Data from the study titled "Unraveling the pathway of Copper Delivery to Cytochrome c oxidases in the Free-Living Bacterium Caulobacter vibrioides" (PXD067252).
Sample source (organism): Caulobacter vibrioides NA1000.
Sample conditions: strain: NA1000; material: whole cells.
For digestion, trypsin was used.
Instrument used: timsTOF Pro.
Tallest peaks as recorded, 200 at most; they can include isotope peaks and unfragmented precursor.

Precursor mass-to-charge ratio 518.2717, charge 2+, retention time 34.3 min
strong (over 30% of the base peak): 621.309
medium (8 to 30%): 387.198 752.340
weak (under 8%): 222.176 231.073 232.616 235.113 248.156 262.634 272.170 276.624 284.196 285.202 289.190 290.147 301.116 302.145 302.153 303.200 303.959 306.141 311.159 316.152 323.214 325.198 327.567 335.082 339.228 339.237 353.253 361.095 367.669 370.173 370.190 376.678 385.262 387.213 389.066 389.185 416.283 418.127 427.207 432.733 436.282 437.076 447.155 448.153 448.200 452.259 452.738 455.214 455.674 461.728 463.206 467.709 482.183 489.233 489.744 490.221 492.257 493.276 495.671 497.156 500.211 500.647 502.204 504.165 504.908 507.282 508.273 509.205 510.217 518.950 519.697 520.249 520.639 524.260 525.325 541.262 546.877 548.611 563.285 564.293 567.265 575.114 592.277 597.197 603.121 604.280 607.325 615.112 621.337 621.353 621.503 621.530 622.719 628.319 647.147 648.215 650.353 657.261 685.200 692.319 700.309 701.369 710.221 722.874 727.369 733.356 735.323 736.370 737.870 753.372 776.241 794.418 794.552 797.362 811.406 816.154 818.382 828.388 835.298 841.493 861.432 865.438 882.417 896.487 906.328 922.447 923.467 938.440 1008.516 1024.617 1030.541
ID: LGLMPHPDR, probability 0.99
Modified residues: none | Error: -4.1 ppm | Share of listed intensity explained: 49% | Cleavages seen: 8 of 8 | Taxon: Caulobacter vibrioides
Ions assigned: 621.309: y_5+, 387.198: y_3+, 752.340: y_6+, 262.634: y_4++, 922.447: y_8+, 370.173: y_3-NH3+, 311.159: y_5++, 865.438: y_7+, 524.260: y_4+, 461.728: y_8++, 735.323: y_6-NH3+, 284.196: b_3+, 861.432: b_8+, 376.678: y_6++, 604.280: y_5-NH3+, 290.147: y_2+, 302.153: y_5-H2O++, 367.669: y_6-H2O++